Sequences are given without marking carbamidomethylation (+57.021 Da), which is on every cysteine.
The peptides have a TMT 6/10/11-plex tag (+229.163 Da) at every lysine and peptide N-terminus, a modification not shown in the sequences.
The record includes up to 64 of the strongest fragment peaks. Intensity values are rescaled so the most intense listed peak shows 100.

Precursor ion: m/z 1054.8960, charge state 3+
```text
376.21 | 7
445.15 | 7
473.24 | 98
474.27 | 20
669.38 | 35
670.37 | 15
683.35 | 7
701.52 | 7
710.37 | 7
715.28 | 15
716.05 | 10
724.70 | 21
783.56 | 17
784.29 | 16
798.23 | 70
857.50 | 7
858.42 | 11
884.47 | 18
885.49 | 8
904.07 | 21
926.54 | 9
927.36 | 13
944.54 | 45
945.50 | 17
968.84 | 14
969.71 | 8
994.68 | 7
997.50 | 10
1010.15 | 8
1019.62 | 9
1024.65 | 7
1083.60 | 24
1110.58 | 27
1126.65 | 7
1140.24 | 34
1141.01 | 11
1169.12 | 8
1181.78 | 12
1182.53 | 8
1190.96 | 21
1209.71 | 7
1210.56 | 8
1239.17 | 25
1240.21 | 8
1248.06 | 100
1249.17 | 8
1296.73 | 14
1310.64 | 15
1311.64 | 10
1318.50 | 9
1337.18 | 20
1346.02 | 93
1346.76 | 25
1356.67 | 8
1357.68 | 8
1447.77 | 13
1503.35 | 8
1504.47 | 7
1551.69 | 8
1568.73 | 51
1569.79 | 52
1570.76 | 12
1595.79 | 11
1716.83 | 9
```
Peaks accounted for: {"376.21": "y1", "445.15": "a3", "473.24": "y2 or b3", "669.38": "y4", "670.37": "y4 M+1", "683.35": "b5", "715.28": "b13-H2O^2", "724.70": "b13^2", "783.56": "y5", "798.23": "b14^2", "857.50": "b7", "858.42": "y13^2", "884.47": "y6", "885.49": "y6 M+1", "904.07": "b16^2", "926.54": "b8-H2O", "944.54": "b8", "945.50": "b8 M+1", "997.50": "y7", "1010.15": "b18-H2O^2", "1083.60": "b19^2", "1110.58": "a10 or y18^2", "1126.65": "y8", "1140.24": "b20^2", "1181.78": "b21-H2O^2", "1190.96": "b21^2", "1210.56": "y9-NH3", "1248.06": "b22^2", "1310.64": "b12", "1311.64": "b12 M+1", "1346.02": "y23^2 or b24^2", "1356.67": "y10", "1357.68": "y10 M+1", "1447.77": "b13", "1551.69": "y12-NH3", "1568.73": "y12", "1569.79": "y12 M+1"}
Shortlist:
#1 GSVPLSSSPPATHFPDETEITNPVPK	99%
Intensity explained: 75% | Species: Homo sapiens

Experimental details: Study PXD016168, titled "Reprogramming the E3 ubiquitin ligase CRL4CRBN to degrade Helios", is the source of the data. Sampled organism(s): Homo sapiens. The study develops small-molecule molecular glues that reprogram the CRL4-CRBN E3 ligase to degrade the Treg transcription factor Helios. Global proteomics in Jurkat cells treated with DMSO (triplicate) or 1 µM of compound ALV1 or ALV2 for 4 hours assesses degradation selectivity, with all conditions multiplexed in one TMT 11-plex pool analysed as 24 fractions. Digested with trypsin. Spectra were recorded on Orbitrap Fusion Lumos using CID fragmentation. Fragment m/z values are accurate only to about 0.5.